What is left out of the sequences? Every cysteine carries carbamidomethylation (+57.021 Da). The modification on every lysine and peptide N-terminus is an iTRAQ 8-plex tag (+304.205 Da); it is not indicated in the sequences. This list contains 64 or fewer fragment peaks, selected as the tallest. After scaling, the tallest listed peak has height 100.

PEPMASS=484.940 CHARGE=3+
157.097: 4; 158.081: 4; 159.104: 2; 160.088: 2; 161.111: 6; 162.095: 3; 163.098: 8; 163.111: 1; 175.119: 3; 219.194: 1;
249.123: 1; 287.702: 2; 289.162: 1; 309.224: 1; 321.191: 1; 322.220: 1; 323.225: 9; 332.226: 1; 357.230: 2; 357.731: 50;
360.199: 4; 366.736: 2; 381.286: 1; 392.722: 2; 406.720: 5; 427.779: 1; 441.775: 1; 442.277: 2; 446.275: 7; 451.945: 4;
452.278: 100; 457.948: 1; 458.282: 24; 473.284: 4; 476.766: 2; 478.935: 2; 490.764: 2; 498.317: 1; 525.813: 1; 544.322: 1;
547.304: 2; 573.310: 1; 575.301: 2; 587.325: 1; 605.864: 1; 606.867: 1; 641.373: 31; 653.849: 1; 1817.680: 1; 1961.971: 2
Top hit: IRAS[Phospho]PALAGGR (0.99)
Mods: phosphorylation on S4; Chemical formula: C52[13C]7H106N20[15N]O19P; Monoisotopic mass: 1451.7917 Da; Matched intensity: 70%; Bond coverage: 8 of 10; Residues whose order the peaks leave open: I1-R2
Interpreted peaks: y1 = 175.119, b2 2+ = 287.702, y3 = 289.162, y7 2+ = 321.191, b3 2+ = 323.225, b4-H3PO4 2+ = 357.731, y4 = 360.199, b4 2+ = 406.720, b6-H3PO4 2+ = 441.775, precursor-H3PO4 3+ = 452.278, y5 = 473.284, precursor-H2O 3+ = 478.935, b6 2+ = 490.764, b7-H3PO4 2+ = 498.317, y6 = 544.322, b7 2+ = 547.304, y7 = 641.373

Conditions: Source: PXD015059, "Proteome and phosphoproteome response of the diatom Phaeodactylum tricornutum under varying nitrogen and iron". Organism of origin: Phaeodactylum tricornutum. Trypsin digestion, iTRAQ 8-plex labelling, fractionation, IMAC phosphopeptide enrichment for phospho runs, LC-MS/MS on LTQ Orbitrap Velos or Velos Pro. Sample conditions: material: cells; fraction: fraction 4. Mass spectrometer used: LTQ Orbitrap Velos.